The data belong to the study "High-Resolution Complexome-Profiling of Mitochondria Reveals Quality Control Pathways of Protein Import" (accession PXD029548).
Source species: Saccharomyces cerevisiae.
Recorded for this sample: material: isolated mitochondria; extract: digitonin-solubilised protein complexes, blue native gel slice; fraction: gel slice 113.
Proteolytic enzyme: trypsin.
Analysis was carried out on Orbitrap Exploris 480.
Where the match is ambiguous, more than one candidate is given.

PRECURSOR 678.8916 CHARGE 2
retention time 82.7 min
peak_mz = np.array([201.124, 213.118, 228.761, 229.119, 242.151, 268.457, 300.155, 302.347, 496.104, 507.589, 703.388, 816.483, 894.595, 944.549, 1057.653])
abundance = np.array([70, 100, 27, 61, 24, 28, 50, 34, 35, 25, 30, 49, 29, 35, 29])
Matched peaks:
m/z 703.388: y6
m/z 816.483: y7
m/z 944.549: y8
m/z 229.119: b2
m/z 300.155: b3
m/z 201.124: a2
m/z 242.151: int. LQ
Leading candidate: DLALQIEAEVKK (prob. 90%)
Formula: C60H105N15O20; Error: +1.9 ppm; Explained intensity: 51%; Bond coverage: 5 of 11; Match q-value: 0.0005; From protein: ATP-dependent RNA helicase MSS116, mitochondrial (MSS116, P15424); Residues: 191-202; Organism: Saccharomyces cerevisiae; Precursor neutral mass: 1355.769 Da; Stretches of unproven order: D1-L2, E7-K12